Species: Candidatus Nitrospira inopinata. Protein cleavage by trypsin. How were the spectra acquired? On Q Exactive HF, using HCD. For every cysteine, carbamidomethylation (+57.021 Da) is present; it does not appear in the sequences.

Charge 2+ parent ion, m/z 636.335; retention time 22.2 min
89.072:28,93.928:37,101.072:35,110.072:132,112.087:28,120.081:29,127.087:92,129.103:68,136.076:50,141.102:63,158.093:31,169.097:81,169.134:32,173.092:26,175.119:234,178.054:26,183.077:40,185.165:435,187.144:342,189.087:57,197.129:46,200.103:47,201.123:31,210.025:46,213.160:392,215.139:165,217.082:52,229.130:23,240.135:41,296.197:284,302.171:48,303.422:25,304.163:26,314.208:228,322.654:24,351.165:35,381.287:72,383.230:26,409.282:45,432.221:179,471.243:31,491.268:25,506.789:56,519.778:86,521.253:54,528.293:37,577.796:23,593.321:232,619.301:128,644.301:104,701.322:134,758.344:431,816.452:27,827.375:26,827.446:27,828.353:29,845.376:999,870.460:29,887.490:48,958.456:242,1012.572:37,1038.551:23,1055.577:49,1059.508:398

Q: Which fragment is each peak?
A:
y1+	175.12
y2+	304.16
y3+	432.22
y5+	644.30
y6+	701.32
y6++	351.17
y7+	758.34
y8+	845.38
y9+	958.46
y10+	1059.51
b2+	213.16
b3+	314.21
y1-NH3+	158.09
y8-NH3+	828.35
y10-H2O++	521.25
y11-H2O++	577.80
b3-H2O+	296.20
b4-H2O+	409.28
a2+	185.17
int. LT-CO	187.14
int. LT-H2O	197.13
int. IS	201.12
int. LT	215.14
int. TIS	302.17
immonium Q	101.07
immonium R-NH3	112.09

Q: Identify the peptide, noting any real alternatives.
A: VLTISGGPDQER - 99%